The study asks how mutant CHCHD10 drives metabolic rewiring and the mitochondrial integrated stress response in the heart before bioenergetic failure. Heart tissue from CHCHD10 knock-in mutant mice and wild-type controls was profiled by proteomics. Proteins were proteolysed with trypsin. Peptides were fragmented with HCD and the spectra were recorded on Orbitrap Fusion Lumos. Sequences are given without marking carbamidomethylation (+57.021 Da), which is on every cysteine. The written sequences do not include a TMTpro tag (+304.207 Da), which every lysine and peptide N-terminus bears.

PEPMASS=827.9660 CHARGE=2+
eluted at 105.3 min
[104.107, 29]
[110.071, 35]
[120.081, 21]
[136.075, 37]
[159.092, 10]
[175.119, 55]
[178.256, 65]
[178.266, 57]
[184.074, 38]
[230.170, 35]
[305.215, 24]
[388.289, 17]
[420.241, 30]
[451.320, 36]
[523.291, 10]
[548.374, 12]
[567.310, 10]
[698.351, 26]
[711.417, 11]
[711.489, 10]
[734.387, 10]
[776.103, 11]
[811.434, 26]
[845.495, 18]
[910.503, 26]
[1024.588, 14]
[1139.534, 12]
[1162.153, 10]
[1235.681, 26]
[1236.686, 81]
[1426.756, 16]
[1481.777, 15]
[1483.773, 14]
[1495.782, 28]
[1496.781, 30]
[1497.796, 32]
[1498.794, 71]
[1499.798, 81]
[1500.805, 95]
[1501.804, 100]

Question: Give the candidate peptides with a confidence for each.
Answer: DFMIVLTNLER
Est. probability: 99%

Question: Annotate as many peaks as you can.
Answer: {"imm. F": 120.081, "y1+": 175.119, "whole tag": 305.215, "b1+": 420.241, "b2+": 567.310, "b3+": 698.351, "b4+": 811.434, "b5+": 910.503, "y10+": 1235.681}